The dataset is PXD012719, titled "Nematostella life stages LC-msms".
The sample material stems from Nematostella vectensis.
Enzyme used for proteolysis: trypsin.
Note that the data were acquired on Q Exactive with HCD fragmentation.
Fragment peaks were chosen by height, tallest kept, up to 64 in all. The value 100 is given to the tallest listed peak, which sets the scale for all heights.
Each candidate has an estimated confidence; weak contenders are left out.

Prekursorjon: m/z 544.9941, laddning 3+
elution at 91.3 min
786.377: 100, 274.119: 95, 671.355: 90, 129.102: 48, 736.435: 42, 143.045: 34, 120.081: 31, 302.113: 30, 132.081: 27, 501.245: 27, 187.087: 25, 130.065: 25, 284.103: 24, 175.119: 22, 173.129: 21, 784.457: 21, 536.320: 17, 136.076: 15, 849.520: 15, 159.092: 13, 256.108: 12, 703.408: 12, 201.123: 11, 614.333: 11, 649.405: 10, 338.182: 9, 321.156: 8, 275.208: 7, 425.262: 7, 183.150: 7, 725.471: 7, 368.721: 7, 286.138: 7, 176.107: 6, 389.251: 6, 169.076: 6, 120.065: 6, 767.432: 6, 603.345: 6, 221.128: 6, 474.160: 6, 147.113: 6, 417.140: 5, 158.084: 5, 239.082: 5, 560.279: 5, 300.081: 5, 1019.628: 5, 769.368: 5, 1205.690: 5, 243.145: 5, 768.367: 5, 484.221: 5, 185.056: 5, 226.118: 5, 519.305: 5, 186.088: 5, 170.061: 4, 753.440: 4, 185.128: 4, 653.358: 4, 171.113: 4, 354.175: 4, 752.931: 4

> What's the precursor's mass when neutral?
Neutral mass = 3 × (m/z − 1.00728) = 1631.960 Da.

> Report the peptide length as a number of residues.
Its length is 15 residues.

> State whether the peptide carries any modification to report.
No, there is none to report.

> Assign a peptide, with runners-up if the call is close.
KVTVGEGLLSLFNKK
Assignment confidence: 0.99

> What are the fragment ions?
  129.102 y1-H2O
  736.435 y6
  120.081 imm F
  784.457 b8
  536.320 y4
  849.520 y7
  703.408 y13++
  649.405 y5
  275.208 y2
  425.262 y7++
  368.721 y6++
  286.138 int. VGE
  389.251 y3
  767.432 b8-NH3
  603.345 y11++
  147.113 y1
  1019.628 y9
  1205.690 y11
  653.358 b7-H2O